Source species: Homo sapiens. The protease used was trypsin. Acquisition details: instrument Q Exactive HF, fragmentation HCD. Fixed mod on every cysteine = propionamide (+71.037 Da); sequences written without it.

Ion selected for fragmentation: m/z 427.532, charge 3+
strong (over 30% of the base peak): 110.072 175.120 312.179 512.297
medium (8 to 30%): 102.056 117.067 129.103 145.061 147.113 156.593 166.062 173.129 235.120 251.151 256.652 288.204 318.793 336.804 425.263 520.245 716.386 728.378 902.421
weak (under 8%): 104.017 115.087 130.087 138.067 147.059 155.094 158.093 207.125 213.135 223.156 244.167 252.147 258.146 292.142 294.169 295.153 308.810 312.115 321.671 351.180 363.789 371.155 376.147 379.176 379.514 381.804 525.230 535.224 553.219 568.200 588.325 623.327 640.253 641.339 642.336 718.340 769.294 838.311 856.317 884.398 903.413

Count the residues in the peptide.
Its length is 11 residues.

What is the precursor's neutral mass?
The neutral mass is 1279.574 Da, from (m/z − 1.00728) × 3.

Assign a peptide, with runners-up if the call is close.
SGPHCSESIHR (99%)

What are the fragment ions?
ion	m/z
y1	175.12
y2	312.18
y2^2+	156.59
y3	425.26
y3^2+	213.14
y4	512.30
y4^2+	256.65
y5	641.34
y6	728.38
y7	902.42
y8^2+	520.25
y9^3+	379.51
b2	145.06
b4	379.18
b5	553.22
b6	640.25
b7	769.29
y1-17	158.09
y2-18	294.17
y2-17	295.15
y5-18	623.33
y7-18	884.40
b7-18^2+	376.15
b8-18	838.31
a2	117.07
a4	351.18
a5	525.23
internal PH-28	207.13
internal IH-28	223.16
internal PH	235.12
internal IH	251.15
internal GPH	292.14
internal HC	312.12
imm E	102.06
imm H	110.07